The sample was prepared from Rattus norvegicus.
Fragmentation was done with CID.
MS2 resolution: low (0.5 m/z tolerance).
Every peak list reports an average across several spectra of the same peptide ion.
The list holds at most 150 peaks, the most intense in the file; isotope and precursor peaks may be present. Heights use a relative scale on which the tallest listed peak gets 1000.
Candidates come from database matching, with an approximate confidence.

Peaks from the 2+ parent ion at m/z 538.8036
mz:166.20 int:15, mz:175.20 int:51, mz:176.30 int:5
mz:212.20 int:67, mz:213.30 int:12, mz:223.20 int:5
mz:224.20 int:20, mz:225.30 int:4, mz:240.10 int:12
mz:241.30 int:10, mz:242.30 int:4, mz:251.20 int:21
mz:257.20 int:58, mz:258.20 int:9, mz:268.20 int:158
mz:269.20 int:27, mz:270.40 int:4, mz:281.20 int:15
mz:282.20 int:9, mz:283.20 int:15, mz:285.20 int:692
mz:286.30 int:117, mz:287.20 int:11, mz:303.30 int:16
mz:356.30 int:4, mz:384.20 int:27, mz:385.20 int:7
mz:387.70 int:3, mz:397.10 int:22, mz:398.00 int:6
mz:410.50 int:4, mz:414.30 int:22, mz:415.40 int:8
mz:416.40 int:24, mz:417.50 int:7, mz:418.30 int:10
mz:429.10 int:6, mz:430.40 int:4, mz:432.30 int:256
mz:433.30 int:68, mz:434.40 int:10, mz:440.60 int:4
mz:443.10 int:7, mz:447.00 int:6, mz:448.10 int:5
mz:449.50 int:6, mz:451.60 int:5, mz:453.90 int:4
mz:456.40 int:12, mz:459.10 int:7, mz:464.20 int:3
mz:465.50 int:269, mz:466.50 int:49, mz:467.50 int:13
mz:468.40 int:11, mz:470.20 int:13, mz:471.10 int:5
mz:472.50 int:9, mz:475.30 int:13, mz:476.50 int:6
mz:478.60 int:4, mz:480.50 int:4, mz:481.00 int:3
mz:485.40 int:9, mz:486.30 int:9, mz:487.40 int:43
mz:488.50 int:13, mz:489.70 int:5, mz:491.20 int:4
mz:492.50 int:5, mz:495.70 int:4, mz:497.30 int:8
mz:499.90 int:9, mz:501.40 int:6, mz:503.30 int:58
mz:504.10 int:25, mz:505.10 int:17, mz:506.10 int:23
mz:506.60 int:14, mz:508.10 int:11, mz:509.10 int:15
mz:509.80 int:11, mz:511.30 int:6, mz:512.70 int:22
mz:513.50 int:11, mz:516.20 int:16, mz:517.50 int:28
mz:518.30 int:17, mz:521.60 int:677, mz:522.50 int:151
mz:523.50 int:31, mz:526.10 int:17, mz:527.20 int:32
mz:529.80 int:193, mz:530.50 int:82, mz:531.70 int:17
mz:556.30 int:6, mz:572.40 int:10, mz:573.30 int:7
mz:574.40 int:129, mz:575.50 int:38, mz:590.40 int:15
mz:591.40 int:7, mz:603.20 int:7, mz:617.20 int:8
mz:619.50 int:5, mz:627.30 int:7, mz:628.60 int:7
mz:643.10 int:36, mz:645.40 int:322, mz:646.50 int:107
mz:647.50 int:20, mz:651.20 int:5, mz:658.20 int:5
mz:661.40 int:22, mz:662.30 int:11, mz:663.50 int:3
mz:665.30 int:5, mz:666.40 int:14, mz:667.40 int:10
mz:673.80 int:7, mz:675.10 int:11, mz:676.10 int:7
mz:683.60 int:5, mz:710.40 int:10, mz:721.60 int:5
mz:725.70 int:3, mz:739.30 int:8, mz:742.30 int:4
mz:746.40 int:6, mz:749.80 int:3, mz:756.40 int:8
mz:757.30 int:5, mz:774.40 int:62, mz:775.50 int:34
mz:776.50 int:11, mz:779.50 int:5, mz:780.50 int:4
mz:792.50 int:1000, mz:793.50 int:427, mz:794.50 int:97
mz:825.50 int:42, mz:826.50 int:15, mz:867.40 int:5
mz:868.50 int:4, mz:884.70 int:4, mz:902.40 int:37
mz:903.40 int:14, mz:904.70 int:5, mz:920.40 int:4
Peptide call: FHFASALKR (prob. 99%)
Calculated mass: 1075.5927 Da; Share of listed intensity explained: 63%; Bond coverage: 8 of 8; Order not shown by the fragments: none
Ion assignments: y1 (175.20) | y3 (416.40) | y4 (487.40) | y5 (574.40) | y6 (645.40) | y7 (792.50) | y8^2 (465.50) | b2 (285.20) | b3 (432.30) | b4 (503.30) | b6 (661.40) | b7 (774.40) | b8 (902.40) | b2-17 (268.20) | b3-18 (414.30) | a2 (257.20) | prec-18^2 (529.80) | b3-18+i (415.40) | y3+i (417.50) | b3+i (433.30) | y4+i (488.50) | b4+i (504.10) | y5+i (575.50) | y6+i (646.50) | b6+i (662.30) | y7+i (793.50) | b8+i (903.40)